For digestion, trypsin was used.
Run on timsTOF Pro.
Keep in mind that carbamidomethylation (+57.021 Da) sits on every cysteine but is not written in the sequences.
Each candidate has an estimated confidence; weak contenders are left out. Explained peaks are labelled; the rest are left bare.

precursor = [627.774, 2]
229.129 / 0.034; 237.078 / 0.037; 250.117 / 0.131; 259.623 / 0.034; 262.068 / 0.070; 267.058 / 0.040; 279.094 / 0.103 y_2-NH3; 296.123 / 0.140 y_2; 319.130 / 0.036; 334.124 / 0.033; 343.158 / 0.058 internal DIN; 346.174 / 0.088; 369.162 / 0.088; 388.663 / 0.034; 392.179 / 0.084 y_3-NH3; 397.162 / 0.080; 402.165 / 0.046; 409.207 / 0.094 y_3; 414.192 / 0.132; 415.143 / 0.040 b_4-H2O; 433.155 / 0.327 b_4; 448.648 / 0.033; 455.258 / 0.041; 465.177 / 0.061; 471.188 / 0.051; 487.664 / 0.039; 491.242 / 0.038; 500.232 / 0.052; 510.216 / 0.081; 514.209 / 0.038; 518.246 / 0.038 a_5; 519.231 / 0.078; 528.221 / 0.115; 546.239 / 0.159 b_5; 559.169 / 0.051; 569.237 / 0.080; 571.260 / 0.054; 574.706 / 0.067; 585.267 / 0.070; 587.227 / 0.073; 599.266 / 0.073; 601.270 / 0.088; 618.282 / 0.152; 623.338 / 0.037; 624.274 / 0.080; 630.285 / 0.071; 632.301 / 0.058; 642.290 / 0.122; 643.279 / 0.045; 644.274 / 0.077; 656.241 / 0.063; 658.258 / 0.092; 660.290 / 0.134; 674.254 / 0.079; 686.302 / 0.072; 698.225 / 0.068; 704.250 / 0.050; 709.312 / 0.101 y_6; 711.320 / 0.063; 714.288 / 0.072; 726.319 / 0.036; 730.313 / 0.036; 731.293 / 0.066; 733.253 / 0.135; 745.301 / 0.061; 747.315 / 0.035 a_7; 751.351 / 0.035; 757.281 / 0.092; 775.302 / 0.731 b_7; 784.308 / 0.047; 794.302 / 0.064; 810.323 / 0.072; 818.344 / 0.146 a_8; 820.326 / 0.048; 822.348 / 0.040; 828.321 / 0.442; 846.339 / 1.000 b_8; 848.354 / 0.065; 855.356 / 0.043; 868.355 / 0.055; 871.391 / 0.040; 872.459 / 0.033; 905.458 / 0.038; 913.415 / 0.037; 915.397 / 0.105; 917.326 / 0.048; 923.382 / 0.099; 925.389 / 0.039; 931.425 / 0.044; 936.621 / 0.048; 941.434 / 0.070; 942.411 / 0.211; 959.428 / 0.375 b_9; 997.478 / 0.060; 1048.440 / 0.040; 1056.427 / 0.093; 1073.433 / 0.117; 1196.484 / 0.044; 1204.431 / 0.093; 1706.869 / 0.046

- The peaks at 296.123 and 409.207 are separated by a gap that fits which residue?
  Measured gap 113.084 versus residue mass 113.084: a match to leucine or isoleucine (L/I).

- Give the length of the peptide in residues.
  Number of residues: 11.

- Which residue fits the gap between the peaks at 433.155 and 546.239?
  They sit 113.084 apart, and that matches leucine or isoleucine (L/I) (residue mass 113.084).

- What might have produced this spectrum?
  TSEDINDALNY (very strong, 99%)

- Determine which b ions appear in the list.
  b4, b5, b7, b8 and b9.

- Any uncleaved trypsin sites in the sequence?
  Missed sites: 0.